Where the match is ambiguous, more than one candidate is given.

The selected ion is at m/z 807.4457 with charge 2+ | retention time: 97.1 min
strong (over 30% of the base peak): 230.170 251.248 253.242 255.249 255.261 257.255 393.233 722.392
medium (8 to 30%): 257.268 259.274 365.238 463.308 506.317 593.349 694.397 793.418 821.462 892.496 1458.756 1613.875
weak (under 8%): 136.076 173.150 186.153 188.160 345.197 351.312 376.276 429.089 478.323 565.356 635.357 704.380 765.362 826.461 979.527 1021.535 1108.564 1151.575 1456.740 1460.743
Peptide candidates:
#1 (tmt)-YLSEAASGETK(tmt), probability 75%
Precursor neutral mass: 1612.877 Da
Ion assignments: {"y(1)+": 376.276, "y(6)+": 821.462, "y(7)+": 892.496, "y(8)+": 1021.535, "y(9)+": 1108.564, "b(1)+": 393.233, "b(2)+": 506.317, "b(3)+": 593.349, "b(4)+": 722.392, "b(4)-H2O+": 704.380, "a(1)+": 365.238, "a(2)+": 478.323, "a(3)+": 565.356, "a(4)+": 694.397, "prec+": 1613.875, "Y immonium": 136.076, "intact tag": 230.170}

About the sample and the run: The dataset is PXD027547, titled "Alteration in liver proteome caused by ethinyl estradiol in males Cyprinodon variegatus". Sampled organism(s): Cyprinodon variegatus. Protein digestion was performed with trypsin. The mass spectrometer used for acquisition was LTQ Orbitrap Elite.